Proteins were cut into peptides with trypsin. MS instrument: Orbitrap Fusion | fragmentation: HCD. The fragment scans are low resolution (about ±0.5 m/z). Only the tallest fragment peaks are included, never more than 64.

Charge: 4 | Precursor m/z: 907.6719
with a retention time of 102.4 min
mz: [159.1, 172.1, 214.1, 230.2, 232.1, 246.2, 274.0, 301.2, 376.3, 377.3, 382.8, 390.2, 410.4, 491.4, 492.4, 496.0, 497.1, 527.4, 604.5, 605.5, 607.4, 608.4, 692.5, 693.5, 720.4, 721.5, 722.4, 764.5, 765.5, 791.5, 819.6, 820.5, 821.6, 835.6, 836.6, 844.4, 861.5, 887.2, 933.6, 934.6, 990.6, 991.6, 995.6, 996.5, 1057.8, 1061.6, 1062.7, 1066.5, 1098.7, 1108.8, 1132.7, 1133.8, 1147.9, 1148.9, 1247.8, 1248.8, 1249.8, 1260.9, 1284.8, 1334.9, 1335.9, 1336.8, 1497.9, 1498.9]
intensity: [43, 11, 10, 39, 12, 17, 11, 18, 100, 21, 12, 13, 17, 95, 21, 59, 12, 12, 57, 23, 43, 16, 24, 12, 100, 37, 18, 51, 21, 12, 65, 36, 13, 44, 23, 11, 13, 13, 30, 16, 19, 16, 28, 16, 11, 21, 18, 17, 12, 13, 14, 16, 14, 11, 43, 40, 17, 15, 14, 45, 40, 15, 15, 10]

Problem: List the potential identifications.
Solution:
- [TMT6plex]-C[Carbamidomethyl]C[Carbamidomethyl]GLVNGAADWGNNFQHYPELC[Carbamidomethyl]AC[Carbamidomethyl]LDK[TMT6plex] (99%)

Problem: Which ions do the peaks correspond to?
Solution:
ion	m/z
y1	376.3
b4	720.4
y2	491.4
b5	819.6
b7^2	496.0
y3	604.5
y4	764.5
y9	1334.9
y5	835.6
imm(W)	159.1
b10	1247.8
b3	607.4
y9 M+1	1335.9
b4 M+1	721.5
b5 M+1	820.5
b6 or b15^2	933.6
y6	995.6
a4	692.5
y3 M+1	605.5
y5 M+1	836.6
y2 M+1	492.4
y4 M+1	765.5
y1 M+1	377.3
b8	1061.6
b7	990.6
y2^2	246.2
y6 M+1	996.5
b3 M+1	608.4
b20^2	1260.9
y10	1497.9
b18^2	1147.9
b9	1132.7
b1	390.2
y7	1108.8
a5	791.5
y4^2	382.8
y10 M+1	1498.9

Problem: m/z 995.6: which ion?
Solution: The signal at m/z 995.6 corresponds to y6, namely the last 6 residues (CACLDK), charge 1+.